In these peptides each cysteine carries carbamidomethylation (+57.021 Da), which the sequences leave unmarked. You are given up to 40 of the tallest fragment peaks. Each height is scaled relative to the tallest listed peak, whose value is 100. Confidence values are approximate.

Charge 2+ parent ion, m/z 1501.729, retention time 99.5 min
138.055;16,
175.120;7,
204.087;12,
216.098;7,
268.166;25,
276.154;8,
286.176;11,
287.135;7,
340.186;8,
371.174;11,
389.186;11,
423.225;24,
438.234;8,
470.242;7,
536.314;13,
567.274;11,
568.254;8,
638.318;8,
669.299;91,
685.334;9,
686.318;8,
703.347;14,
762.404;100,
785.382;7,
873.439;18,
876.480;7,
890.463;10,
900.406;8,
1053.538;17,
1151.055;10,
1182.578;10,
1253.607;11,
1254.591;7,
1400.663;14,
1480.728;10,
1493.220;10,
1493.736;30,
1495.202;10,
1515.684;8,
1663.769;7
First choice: VSVMANTPSGPVEAFDFAEYQPELFEK
Match probability: 90%
PTMs: none; Intensity explained: 60%; Bond coverage: 12 of 26; From protein: Collagen alpha-3(VI) chain (Col6a3, E9PWQ3); Location: 1884-1910; Protein's organism: Mus musculus; Neutral mass: 3001.443 Da; Order not shown by the fragments: V1-V3, M4-T7, P8-F15, P22-E23, E26-K27
What each peak is: internal NT at 216.098 | b3-H2O at 268.166 | y2 at 276.154 | b3 at 286.176 | internal ANT at 287.135 | internal PEL at 340.186 | internal SVMA at 389.186 | y3 at 423.225 | internal PSGPV at 438.234 | b5-H2O at 470.242 | y4 at 536.314 | internal PSGPVE at 567.274 | b7-H2O at 685.334 | b7-NH3 at 686.318 | b7 at 703.347 | y6 at 762.404 | y7-NH3 at 873.439 | y7 at 890.463 | y8 at 1053.538 | y9 at 1182.578 | y10 at 1253.607 | y11 at 1400.663 | parent-NH3^2 at 1493.220 | y12 at 1515.684

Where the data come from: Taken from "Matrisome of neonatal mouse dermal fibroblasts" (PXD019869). The analysed material came from Mus musculus. The sample: material: extracellular matrix deposited by neonatal dermal fibroblasts; genotype: Spag17 heterozygous; extract: decellularized matrix, urea solubilized, deglycosylated, Lys-C/trypsin digest. The enzyme used for digestion was trypsin. Mass spectrometer: LTQ Orbitrap Velos.